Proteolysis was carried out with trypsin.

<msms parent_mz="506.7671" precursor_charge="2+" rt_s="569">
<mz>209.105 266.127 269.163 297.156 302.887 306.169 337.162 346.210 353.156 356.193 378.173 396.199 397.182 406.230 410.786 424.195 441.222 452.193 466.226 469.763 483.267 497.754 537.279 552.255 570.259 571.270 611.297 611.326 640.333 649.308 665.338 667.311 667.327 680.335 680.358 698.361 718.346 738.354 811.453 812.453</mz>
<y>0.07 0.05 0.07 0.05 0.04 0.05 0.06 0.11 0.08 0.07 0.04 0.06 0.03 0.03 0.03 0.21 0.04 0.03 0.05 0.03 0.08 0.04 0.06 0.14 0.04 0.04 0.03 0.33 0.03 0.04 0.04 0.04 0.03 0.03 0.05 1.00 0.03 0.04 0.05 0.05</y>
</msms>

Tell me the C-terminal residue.
Lysine, i.e. K.

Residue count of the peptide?
Its length is 11 residues.

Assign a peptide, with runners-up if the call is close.
GGSLSGAHAQK - 0.99

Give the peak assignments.
mz,ion
209.105,AH internal
266.127,GAH internal
297.156,b4-H2O
306.169,y6++
337.162,HAQ internal
346.210,y3
353.156,SGAH internal
406.230,y8++
441.222,y9-NH3++
483.267,y4
497.754,parent-H2O++
537.279,y5-NH3
611.326,y6
649.308,b8-H2O
667.311,b8
680.358,y7-H2O
698.361,y7
738.354,b9
811.453,y8

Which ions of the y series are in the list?
y3, y4, y6, y7 and y8.

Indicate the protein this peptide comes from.
Propionyl-CoA carboxylase beta chain, mitochondrial (PCCB, P05166), residues 130 to 140.

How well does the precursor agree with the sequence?
Calc. m/z 506.7622, error +9.8 ppm.